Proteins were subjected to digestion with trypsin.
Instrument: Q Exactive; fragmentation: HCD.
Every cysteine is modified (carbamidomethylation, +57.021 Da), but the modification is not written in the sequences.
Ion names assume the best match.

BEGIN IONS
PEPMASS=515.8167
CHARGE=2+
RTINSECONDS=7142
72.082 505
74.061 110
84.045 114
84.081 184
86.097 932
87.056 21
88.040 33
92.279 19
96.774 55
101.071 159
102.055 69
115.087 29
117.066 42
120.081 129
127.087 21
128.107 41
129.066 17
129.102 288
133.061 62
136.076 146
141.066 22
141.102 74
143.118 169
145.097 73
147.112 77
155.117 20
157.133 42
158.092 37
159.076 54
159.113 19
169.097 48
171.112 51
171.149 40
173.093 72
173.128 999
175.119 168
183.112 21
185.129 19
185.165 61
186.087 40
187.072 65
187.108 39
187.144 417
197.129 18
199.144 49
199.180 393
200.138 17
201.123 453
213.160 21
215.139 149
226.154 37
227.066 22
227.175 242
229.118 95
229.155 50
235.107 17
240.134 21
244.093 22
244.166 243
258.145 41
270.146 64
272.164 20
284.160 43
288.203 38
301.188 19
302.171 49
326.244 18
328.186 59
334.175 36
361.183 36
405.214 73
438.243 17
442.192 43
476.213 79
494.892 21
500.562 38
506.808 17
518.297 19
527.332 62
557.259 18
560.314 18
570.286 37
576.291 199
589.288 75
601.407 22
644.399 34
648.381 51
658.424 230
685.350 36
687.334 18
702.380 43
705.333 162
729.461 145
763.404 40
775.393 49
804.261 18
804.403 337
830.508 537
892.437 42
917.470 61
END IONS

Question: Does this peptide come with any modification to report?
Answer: No, nothing to report.

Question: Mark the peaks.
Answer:
y1 175.119
y2 288.203
y5 601.407
y6 658.424
y7 729.461
y8 830.508
b2 201.123
b3 302.171
y1-NH3 158.092
b2-H2O 183.112
b3-H2O 284.160
a1 74.061
a2 173.128
prec-H2O^2+ 506.808
internal AG-CO 101.071
internal AG 129.066
internal TA-CO 145.097
internal TA 173.093
internal IL-CO 199.180
internal IL 227.175
internal GSI-H2O 240.134
internal GSI 258.145
V immonium 72.082
L/I immonium 86.097

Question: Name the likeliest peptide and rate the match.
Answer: TVTAGSILIR
Estimated confidence: 0.99

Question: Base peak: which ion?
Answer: m/z 173.128 = a2; the first 2 residues (TV), charge 1+, minus CO.

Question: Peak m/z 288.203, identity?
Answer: The ion at m/z 288.203 is y2, corresponding to the last 2 residues (IR), charge 1+.

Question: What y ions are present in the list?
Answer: y1, y2, y5, y6, y7 and y8.